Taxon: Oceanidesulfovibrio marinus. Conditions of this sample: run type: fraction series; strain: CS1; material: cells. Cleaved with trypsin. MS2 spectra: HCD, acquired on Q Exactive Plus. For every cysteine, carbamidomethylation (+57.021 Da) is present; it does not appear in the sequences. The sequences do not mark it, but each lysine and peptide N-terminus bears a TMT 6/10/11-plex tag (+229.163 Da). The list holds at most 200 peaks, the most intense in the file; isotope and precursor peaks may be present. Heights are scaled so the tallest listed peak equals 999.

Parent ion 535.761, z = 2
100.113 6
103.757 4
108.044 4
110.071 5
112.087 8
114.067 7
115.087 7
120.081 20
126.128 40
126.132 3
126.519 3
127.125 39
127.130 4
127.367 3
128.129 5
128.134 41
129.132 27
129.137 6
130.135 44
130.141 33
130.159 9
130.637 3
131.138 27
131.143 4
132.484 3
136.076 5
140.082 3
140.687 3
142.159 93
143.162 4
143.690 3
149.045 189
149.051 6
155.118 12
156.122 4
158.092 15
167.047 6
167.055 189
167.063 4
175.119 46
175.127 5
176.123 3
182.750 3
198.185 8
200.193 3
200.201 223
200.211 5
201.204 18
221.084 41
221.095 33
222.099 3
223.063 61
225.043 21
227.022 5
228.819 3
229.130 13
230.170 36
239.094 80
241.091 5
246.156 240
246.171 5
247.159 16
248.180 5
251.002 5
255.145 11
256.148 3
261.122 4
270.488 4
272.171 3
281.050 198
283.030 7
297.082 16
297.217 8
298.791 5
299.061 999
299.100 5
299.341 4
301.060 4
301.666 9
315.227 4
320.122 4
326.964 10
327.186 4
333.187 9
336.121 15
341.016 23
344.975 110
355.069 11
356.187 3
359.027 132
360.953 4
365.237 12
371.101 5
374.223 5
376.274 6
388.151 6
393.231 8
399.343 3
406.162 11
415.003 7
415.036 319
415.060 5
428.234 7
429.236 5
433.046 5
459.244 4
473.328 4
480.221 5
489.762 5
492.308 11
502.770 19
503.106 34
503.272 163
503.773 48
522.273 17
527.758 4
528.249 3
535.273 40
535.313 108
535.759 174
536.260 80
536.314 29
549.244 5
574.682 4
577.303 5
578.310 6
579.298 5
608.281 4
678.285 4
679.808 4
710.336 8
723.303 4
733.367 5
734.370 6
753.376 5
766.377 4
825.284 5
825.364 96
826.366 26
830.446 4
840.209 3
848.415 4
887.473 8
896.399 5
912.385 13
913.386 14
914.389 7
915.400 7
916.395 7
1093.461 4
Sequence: YEGMDAR - 0.90
Formula: C42[13C]4H72N11[15N]O15S
Share of listed intensity explained: 23%
Backbone bonds with an ion: 6 of 6
Protein match: tRNA (guanine-N(1)-)-methyltransferase (trmD, A0ABX6NHV9)
Residues: 114-120
Organism: Oceanidesulfovibrio marinus
Observed mass: 1069.507 Da
Order not fixed by the main ion series: none
Interpreted peaks: 175.119 [y1]; 246.156 [y2]; 549.244 [y5]; 678.285 [y6]; 393.231 [b1]; 522.273 [b2]; 579.298 [b3]; 710.336 [b4]; 825.364 [b5]; 896.399 [b6]; 158.092 [y1-NH3]; 229.130 [y2-NH3]; 365.237 [a1]; 535.759 [precursor 2+]; 112.087 [imm(R-NH3)]; 136.076 [imm(Y)]; 230.170 [cleaved tag]; 126.128 [reporter]; 126.132 [reporter]; 127.125 [reporter]; 127.130 [reporter]; 128.129 [reporter]; 128.134 [reporter]; 129.132 [reporter]; 129.137 [reporter]; 130.135 [reporter]; 130.141 [reporter]; 131.138 [reporter]; 131.143 [reporter]; 176.123 [y1 13C]; 247.159 [y2 13C]; 536.260 [precursor 2+ 13C]; 826.366 [b5 13C]